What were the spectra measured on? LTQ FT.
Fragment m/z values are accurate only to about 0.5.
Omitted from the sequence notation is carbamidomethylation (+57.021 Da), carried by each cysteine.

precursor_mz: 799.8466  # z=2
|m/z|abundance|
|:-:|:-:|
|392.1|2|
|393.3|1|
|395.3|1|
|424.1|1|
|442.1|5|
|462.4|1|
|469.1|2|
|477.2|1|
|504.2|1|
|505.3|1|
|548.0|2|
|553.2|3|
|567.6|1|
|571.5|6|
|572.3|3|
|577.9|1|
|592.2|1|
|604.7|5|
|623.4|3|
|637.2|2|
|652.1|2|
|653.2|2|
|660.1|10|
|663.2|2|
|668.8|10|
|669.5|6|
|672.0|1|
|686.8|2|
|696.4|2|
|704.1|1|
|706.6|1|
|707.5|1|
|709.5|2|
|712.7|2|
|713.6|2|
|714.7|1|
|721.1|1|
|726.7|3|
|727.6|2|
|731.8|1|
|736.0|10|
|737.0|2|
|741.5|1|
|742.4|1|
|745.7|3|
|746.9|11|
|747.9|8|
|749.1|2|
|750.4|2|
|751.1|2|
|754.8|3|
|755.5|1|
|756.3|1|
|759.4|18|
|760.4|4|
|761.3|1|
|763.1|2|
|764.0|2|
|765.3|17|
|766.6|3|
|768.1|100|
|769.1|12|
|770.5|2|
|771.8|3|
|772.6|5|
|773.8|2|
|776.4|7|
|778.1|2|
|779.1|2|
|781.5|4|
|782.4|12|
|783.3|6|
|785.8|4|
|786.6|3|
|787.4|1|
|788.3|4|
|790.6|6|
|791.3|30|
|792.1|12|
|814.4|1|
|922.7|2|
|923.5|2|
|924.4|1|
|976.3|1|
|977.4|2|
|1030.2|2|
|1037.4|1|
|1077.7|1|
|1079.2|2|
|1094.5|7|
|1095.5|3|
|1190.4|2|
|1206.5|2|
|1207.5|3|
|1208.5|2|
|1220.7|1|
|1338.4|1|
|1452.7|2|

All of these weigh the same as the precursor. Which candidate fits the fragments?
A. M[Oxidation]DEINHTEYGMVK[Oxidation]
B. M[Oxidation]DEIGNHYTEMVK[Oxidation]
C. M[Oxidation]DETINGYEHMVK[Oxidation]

B, M[Oxidation]DEIGNHYTEMVK[Oxidation].

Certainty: very high, 99%
Ions assigned: y5 = 623.4; y11-H2O^2 = 660.1; y11^2 = 668.8; parent-H2O^2 = 791.3; y7 = 923.5; y7+i = 924.4; y9 = 1094.5; y9+i = 1095.5; y10 = 1207.5; y10+i = 1208.5